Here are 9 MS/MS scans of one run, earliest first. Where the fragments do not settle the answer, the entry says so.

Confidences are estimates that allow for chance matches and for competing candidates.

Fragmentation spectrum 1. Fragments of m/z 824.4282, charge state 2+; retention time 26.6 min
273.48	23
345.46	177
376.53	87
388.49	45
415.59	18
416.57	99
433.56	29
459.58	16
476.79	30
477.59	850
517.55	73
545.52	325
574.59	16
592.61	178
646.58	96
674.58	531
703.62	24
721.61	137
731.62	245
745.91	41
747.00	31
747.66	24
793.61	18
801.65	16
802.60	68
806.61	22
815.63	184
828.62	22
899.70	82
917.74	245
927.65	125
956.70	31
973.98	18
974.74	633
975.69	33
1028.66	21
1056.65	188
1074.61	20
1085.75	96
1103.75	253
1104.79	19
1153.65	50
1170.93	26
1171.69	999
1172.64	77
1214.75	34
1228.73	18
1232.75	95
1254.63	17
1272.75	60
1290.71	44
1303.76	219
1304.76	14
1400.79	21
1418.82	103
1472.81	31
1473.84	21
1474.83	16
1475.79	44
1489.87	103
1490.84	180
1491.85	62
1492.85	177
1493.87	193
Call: (tmt)-DAEEGPVEDTK(tmt) (99%)
Mods: a TMT 6/10/11-plex tag on the N-terminus and a TMT 6/10/11-plex tag on K11; Bond coverage: 10 of 10; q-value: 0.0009; From protein: Troponin T, cardiac muscle (Tnnt2, P50752); Organism: Mus musculus
Fragment assignments:
273.48	23	n/a
345.46	177	b1
376.53	87	y1
388.49	45	a2
415.59	18	n/a
416.57	99	b2
433.56	29	n/a
459.58	16	n/a
476.79	30	n/a
477.59	850	y2
517.55	73	a3
545.52	325	b3
574.59	16	n/a
592.61	178	y3
646.58	96	a4
674.58	531	b4
703.62	24	n/a
721.61	137	y4
731.62	245	b5
745.91	41	n/a
747.00	31	n/a
747.66	24	n/a
793.61	18	n/a
801.65	16	n/a
802.60	68	y5-H2O
806.61	22	n/a
815.63	184	precursor-H2O++
828.62	22	b6
899.70	82	y6-H2O or a7
917.74	245	y6
927.65	125	b7
956.70	31	y7-H2O
973.98	18	n/a
974.74	633	y7
975.69	33	y7 13C
1028.66	21	a8
1056.65	188	b8
1074.61	20	n/a
1085.75	96	y8-H2O
1103.75	253	y8
1104.79	19	y8 13C
1153.65	50	b9-H2O
1170.93	26	n/a
1171.69	999	b9
1172.64	77	b9 13C
1214.75	34	y9-H2O
1228.73	18	n/a
1232.75	95	y9
1254.63	17	n/a
1272.75	60	b10
1290.71	44	n/a
1303.76	219	y10
1304.76	14	y10 13C
1400.79	21	n/a
1418.82	103	n/a
1472.81	31	n/a
1473.84	21	n/a
1474.83	16	n/a
1475.79	44	n/a
1489.87	103	n/a
1490.84	180	n/a
1491.85	62	n/a
1492.85	177	n/a
1493.87	193	n/a

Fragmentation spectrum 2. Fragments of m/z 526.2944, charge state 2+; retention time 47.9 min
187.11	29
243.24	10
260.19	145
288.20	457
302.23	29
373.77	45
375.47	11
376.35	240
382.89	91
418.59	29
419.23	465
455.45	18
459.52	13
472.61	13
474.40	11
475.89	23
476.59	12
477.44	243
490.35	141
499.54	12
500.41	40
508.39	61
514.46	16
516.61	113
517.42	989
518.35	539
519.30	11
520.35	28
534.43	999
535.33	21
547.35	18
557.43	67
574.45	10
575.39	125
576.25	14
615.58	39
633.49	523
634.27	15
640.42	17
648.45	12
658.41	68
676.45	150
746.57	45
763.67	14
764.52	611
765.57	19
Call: TWMVGTK(tmt) (99%)
Mods: a TMT 6/10/11-plex tag on K7; Bond coverage: 6 of 6; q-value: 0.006; From protein: EH domain-containing protein 2 (Ehd2, Q8BH64); Organism: Mus musculus
Fragment assignments:
187.11	29	n/a
243.24	10	n/a
260.19	145	a2
288.20	457	b2
302.23	29	n/a
373.77	45	y5-H2O++
375.47	11	n/a
376.35	240	y1
382.89	91	y5++
418.59	29	n/a
419.23	465	b3
455.45	18	n/a
459.52	13	n/a
472.61	13	n/a
474.40	11	n/a
475.89	23	y6++
476.59	12	n/a
477.44	243	y2
490.35	141	a4
499.54	12	n/a
500.41	40	b4-H2O
508.39	61	n/a
514.46	16	n/a
516.61	113	n/a
517.42	989	precursor-H2O++
518.35	539	n/a
519.30	11	n/a
520.35	28	n/a
534.43	999	y3
535.33	21	y3 13C
547.35	18	n/a
557.43	67	b5-H2O
574.45	10	n/a
575.39	125	b5
576.25	14	b5 13C
615.58	39	y4-H2O
633.49	523	y4
634.27	15	n/a
640.42	17	n/a
648.45	12	n/a
658.41	68	b6-H2O
676.45	150	b6
746.57	45	y5-H2O
763.67	14	n/a
764.52	611	y5
765.57	19	y5 13C

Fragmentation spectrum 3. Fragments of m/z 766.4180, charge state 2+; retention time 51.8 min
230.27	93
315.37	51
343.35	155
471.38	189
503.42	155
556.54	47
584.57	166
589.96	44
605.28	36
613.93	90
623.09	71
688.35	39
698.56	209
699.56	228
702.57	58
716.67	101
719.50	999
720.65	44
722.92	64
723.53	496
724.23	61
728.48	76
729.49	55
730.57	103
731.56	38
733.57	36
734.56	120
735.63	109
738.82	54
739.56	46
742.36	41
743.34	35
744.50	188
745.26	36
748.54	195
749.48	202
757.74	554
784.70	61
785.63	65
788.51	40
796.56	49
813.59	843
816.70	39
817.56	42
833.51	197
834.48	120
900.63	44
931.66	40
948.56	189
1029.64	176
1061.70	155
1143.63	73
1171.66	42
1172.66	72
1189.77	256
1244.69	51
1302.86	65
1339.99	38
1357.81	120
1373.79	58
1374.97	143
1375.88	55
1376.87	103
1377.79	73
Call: (tmt)-IQINN(deam)SENTLR (98%)
Mods: a TMT 6/10/11-plex tag on the N-terminus and deamidation on N5; Bond coverage: 10 of 10; From protein: Laminin subunit alpha-4 (Lama4, P97927); Organism: Mus musculus
Fragment assignments:
230.27	93	n/a
315.37	51	a1
343.35	155	b1
471.38	189	b2
503.42	155	y4
556.54	47	a3
584.57	166	b3
589.96	44	n/a
605.28	36	n/a
613.93	90	n/a
623.09	71	n/a
688.35	39	n/a
698.56	209	b4
699.56	228	n/a
702.57	58	n/a
716.67	101	n/a
719.50	999	y6
720.65	44	y6 13C
722.92	64	n/a
723.53	496	n/a
724.23	61	n/a
728.48	76	n/a
729.49	55	n/a
730.57	103	n/a
731.56	38	n/a
733.57	36	n/a
734.56	120	n/a
735.63	109	n/a
738.82	54	n/a
739.56	46	n/a
742.36	41	n/a
743.34	35	n/a
744.50	188	n/a
745.26	36	n/a
748.54	195	n/a
749.48	202	n/a
757.74	554	precursor-H2O++
784.70	61	n/a
785.63	65	a5
788.51	40	n/a
796.56	49	b5-NH3
813.59	843	b5
816.70	39	n/a
817.56	42	y7-NH3
833.51	197	n/a
834.48	120	y7
900.63	44	b6
931.66	40	n/a
948.56	189	y8
1029.64	176	b7
1061.70	155	y9
1143.63	73	b8
1171.66	42	y10-H2O
1172.66	72	y10-NH3
1189.77	256	y10
1244.69	51	b9
1302.86	65	n/a
1339.99	38	n/a
1357.81	120	b10
1373.79	58	n/a
1374.97	143	n/a
1375.88	55	n/a
1376.87	103	n/a
1377.79	73	n/a

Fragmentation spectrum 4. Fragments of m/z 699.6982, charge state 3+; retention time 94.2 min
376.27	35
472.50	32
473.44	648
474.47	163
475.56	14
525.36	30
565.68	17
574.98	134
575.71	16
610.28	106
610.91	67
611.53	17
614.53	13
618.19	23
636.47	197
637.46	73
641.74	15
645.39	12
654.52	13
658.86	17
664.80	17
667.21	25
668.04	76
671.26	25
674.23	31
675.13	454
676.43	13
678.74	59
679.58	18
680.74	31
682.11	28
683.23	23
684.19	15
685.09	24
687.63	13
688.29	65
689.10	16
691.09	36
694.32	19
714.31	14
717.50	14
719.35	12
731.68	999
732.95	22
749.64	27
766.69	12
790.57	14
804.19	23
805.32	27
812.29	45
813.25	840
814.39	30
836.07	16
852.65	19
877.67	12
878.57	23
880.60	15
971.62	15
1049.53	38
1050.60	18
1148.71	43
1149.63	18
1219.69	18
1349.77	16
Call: (tmt)-LQC(cam)C(cam)EEVAELYPK(tmt) (99%)
Mods: a TMT 6/10/11-plex tag on the N-terminus, carbamidomethylation on C3, carbamidomethylation on C4 and a TMT 6/10/11-plex tag on K13; Bond coverage: 7 of 12; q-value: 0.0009; From protein: Isocitrate dehydrogenase [NAD] subunit, mitochondrial (Idh3b, Q91VA7); Organism: Mus musculus
Fragment assignments:
376.27	35	y1
472.50	32	n/a
473.44	648	y2
474.47	163	y2 13C
475.56	14	n/a
525.36	30	n/a
565.68	17	n/a
574.98	134	b7++
575.71	16	n/a
610.28	106	b8++
610.91	67	n/a
611.53	17	n/a
614.53	13	n/a
618.19	23	n/a
636.47	197	y3
637.46	73	y3 13C
641.74	15	n/a
645.39	12	n/a
654.52	13	n/a
658.86	17	n/a
664.80	17	n/a
667.21	25	n/a
668.04	76	n/a
671.26	25	n/a
674.23	31	n/a
675.13	454	b9++
676.43	13	n/a
678.74	59	n/a
679.58	18	n/a
680.74	31	n/a
682.11	28	n/a
683.23	23	n/a
684.19	15	n/a
685.09	24	n/a
687.63	13	n/a
688.29	65	n/a
689.10	16	n/a
691.09	36	n/a
694.32	19	n/a
714.31	14	n/a
717.50	14	n/a
719.35	12	n/a
731.68	999	b10++
732.95	22	n/a
749.64	27	y4
766.69	12	n/a
790.57	14	n/a
804.19	23	n/a
805.32	27	n/a
812.29	45	n/a
813.25	840	b11++
814.39	30	n/a
836.07	16	n/a
852.65	19	n/a
877.67	12	n/a
878.57	23	y5
880.60	15	n/a
971.62	15	n/a
1049.53	38	b6
1050.60	18	b6 13C
1148.71	43	b7
1149.63	18	b7 13C
1219.69	18	n/a
1349.77	16	n/a

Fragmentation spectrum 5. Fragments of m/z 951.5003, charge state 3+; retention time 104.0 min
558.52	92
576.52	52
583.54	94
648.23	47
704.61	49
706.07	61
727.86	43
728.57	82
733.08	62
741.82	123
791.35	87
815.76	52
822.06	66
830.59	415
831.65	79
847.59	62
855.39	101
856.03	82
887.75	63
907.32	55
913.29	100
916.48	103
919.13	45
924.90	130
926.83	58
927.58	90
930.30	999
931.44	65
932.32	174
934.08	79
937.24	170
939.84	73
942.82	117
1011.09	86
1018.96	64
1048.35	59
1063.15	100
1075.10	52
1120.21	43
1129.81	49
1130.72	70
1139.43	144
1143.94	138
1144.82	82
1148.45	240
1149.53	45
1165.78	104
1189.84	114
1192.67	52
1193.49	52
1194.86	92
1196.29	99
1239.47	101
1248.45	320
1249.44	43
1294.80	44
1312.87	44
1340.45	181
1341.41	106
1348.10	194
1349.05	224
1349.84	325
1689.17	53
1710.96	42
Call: (tmt)-QAEGLSENGAAMAVEPTQIQLSK(tmt) + a sodium ion in place of a proton (+21.982 Da) (site open) (40%)
Fragment assignments:
558.52	92	n/a
576.52	52	y3
583.54	94	n/a
648.23	47	n/a
704.61	49	y4
706.07	61	n/a
727.86	43	n/a
728.57	82	b5
733.08	62	y11++
741.82	123	n/a
791.35	87	n/a
815.76	52	n/a
822.06	66	n/a
830.59	415	n/a
831.65	79	n/a
847.59	62	n/a
855.39	101	b15++
856.03	82	n/a
887.75	63	n/a
907.32	55	n/a
913.29	100	n/a
916.48	103	a7
919.13	45	n/a
924.90	130	n/a
926.83	58	n/a
927.58	90	y6-H2O or b7-NH3
930.30	999	n/a
931.44	65	n/a
932.32	174	n/a
934.08	79	n/a
937.24	170	n/a
939.84	73	n/a
942.82	117	n/a
1011.09	86	n/a
1018.96	64	n/a
1048.35	59	n/a
1063.15	100	y18++
1075.10	52	b19++
1120.21	43	n/a
1129.81	49	n/a
1130.72	70	n/a
1139.43	144	b20++ or y20-H2O++
1143.94	138	y8
1144.82	82	y8 13C
1148.45	240	y20++
1149.53	45	n/a
1165.78	104	n/a
1189.84	114	n/a
1192.67	52	n/a
1193.49	52	n/a
1194.86	92	n/a
1196.29	99	n/a
1239.47	101	n/a
1248.45	320	y22++
1249.44	43	n/a
1294.80	44	y9
1312.87	44	n/a
1340.45	181	n/a
1341.41	106	n/a
1348.10	194	n/a
1349.05	224	n/a
1349.84	325	n/a
1689.17	53	n/a
1710.96	42	n/a

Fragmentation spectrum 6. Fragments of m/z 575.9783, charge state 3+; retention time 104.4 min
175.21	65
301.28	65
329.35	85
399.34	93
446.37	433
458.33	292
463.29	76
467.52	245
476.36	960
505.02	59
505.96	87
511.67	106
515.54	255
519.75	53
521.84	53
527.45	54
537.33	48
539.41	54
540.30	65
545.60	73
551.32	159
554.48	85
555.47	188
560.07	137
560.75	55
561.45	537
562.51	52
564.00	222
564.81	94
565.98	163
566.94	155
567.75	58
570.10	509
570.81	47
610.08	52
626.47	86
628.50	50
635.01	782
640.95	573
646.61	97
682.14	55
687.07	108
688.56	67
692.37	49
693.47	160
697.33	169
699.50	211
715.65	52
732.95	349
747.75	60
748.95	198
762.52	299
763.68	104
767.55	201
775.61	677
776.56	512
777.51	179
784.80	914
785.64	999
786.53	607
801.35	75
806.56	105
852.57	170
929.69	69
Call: unidentified

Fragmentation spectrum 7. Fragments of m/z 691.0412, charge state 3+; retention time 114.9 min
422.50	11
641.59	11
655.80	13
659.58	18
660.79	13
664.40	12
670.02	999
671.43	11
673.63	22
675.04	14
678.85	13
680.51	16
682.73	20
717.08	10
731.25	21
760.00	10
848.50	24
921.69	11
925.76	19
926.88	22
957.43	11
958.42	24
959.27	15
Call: (tmt)-M(ox)YAPAWVAPEALQK(tmt) with a sodium ion in place of a proton (+21.982 Da); the site is not settled (35%)
Fragment assignments:
422.50	11	n/a
641.59	11	n/a
655.80	13	n/a
659.58	18	n/a
660.79	13	n/a
664.40	12	n/a
670.02	999	n/a
671.43	11	n/a
673.63	22	y10-H2O++
675.04	14	n/a
678.85	13	n/a
680.51	16	n/a
682.73	20	n/a
717.08	10	n/a
731.25	21	y11++
760.00	10	n/a
848.50	24	n/a
921.69	11	n/a
925.76	19	n/a
926.88	22	n/a
957.43	11	n/a
958.42	24	n/a
959.27	15	n/a

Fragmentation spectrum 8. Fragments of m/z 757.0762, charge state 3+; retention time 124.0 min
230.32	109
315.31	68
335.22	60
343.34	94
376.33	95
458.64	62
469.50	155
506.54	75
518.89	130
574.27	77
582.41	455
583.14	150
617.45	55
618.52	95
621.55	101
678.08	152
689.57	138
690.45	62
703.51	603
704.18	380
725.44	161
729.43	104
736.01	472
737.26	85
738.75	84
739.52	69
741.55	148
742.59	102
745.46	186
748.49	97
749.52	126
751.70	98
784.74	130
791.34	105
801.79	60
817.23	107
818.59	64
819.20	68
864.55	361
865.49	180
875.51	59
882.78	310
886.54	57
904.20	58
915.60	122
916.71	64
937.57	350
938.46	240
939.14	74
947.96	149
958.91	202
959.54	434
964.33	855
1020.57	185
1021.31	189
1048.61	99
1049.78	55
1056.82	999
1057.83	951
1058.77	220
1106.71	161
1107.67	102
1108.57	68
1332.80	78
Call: unassigned

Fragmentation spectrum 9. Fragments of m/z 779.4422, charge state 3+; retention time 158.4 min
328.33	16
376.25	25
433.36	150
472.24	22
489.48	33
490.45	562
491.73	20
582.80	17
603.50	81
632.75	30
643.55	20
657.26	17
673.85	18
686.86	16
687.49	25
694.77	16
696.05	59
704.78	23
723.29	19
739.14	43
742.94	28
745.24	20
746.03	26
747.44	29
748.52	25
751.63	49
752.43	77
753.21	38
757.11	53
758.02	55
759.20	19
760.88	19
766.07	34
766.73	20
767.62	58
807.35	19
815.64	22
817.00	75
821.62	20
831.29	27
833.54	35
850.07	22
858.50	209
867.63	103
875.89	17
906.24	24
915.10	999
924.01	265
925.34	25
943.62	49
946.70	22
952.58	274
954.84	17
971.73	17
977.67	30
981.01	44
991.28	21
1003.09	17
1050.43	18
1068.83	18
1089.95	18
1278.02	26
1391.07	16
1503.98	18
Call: (tmt)-VGLSDLYN(deam)GQILETIGGK(tmt) (95%)
Mods: a TMT 6/10/11-plex tag on the N-terminus, deamidation on N8 and a TMT 6/10/11-plex tag on K18; Bond coverage: 8 of 17; From protein: Periostin (Postn, Q62009); Organism: Mus musculus
Fragment assignments:
328.33	16	n/a
376.25	25	y1
433.36	150	y2
472.24	22	n/a
489.48	33	n/a
490.45	562	y3
491.73	20	n/a
582.80	17	n/a
603.50	81	y4
632.75	30	n/a
643.55	20	n/a
657.26	17	n/a
673.85	18	n/a
686.86	16	n/a
687.49	25	n/a
694.77	16	n/a
696.05	59	b11++
704.78	23	n/a
723.29	19	n/a
739.14	43	n/a
742.94	28	n/a
745.24	20	n/a
746.03	26	n/a
747.44	29	n/a
748.52	25	n/a
751.63	49	n/a
752.43	77	b12++
753.21	38	n/a
757.11	53	n/a
758.02	55	n/a
759.20	19	n/a
760.88	19	n/a
766.07	34	n/a
766.73	20	n/a
767.62	58	n/a
807.35	19	n/a
815.64	22	y6-H2O
817.00	75	b13++
821.62	20	n/a
831.29	27	n/a
833.54	35	y6
850.07	22	n/a
858.50	209	b14-H2O++
867.63	103	b14++
875.89	17	n/a
906.24	24	n/a
915.10	999	b15-H2O++
924.01	265	b15++
925.34	25	n/a
943.62	49	b16-H2O++
946.70	22	y7
952.58	274	b16++
954.84	17	n/a
971.73	17	n/a
977.67	30	b7
981.01	44	b17++
991.28	21	n/a
1003.09	17	n/a
1050.43	18	n/a
1068.83	18	n/a
1089.95	18	n/a
1278.02	26	n/a
1391.07	16	n/a
1503.98	18	b12

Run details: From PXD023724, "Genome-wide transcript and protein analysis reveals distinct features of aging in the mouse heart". The sample analysed here came from Mus musculus. Whole hearts lysed in SDS buffer, reduced/alkylated, methanol/chloroform precipitated, Lys-C/trypsin digested, TMT 10-plex labelled, basic reversed-phase fractionated into 24 fractions, LC-MS/MS on Orbitrap Fusion. Experimental condition: strain: Diversity Outbred; material: heart; mixed in run: 10 mice of ages 6, 12 and 18 months, both sexes. Cleavage enzyme: trypsin. Acquired on Orbitrap Fusion with CID. Fragment masses are of low resolution, good to about 0.5 m/z.